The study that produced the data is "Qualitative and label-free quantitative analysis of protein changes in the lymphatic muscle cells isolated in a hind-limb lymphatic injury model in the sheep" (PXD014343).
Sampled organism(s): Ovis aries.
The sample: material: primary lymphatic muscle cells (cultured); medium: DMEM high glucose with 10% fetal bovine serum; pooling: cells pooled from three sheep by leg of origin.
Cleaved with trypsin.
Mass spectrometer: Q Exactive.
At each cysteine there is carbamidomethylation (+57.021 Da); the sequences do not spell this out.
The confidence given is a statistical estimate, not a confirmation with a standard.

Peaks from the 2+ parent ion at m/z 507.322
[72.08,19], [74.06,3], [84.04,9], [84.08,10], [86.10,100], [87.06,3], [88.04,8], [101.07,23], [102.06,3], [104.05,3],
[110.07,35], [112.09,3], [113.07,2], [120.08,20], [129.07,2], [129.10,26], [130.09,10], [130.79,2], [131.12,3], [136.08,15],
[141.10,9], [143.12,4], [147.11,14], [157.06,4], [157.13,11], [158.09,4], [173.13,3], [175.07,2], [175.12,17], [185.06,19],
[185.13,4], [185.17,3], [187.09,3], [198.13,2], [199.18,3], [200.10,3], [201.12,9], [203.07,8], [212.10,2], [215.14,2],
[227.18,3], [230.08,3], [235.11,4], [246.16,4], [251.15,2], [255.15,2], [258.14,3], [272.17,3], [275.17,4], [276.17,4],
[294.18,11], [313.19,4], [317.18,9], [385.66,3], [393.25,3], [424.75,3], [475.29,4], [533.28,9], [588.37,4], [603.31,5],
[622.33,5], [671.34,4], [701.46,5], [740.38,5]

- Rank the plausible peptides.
  LAQLISLQK - firm

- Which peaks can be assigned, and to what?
  y1 147.11, y2 275.17, y4 475.29, y5 588.37, y6 701.46, b2 185.13, b3 313.19, y1-H2O 129.10, y1-NH3 130.09, y2-NH3 258.14, a2 157.13, imm. Q-NH3 84.04, imm. K-NH3 84.08, imm. L/I 86.10, imm. Q 101.07

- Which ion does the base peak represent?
  At m/z 86.10: imm. L/I, corresponding to the immonium ion of leucine or isoleucine.

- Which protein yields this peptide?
  von Willebrand factor A domain containing 5A (VWA5A, A0AC11DPM3), residues 678 to 686 (shared; other genes: 1).

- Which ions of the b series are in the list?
  b2 and b3.

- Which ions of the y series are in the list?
  y1, y2, y4, y5 and y6.